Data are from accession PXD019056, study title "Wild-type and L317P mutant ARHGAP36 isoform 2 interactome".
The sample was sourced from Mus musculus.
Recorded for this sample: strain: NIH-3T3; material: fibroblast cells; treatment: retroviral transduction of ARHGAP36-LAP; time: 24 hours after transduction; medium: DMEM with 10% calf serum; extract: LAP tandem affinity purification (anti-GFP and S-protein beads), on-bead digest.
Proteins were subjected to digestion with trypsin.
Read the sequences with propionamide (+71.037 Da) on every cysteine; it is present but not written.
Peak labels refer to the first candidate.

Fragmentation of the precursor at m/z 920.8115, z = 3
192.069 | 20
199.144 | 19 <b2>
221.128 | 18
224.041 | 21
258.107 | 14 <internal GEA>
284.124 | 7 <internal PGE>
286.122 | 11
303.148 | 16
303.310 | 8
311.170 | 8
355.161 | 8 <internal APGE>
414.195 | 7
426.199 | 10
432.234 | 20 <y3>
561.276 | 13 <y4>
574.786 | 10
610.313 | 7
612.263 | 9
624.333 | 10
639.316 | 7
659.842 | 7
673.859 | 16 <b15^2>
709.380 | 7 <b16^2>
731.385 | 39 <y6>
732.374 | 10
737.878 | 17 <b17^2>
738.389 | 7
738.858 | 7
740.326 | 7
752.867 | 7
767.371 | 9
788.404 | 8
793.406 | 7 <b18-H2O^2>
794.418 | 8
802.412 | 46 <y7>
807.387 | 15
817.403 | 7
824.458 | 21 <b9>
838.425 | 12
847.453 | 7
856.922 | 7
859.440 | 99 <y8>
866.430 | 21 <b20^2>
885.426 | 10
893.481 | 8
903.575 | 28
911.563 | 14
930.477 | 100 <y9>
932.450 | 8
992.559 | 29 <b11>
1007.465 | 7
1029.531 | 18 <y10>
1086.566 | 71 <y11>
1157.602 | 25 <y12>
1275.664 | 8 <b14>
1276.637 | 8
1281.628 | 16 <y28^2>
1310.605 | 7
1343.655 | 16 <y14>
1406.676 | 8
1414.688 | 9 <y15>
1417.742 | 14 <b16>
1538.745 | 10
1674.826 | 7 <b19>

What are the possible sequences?
VVGGGGQLRPAPGEAAGEAGVAGAGLEAWR
Confidence: 99%

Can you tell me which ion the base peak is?
That's y9 at m/z 930.477, in other words the last 9 residues (AGAGLEAWR), charge 1+.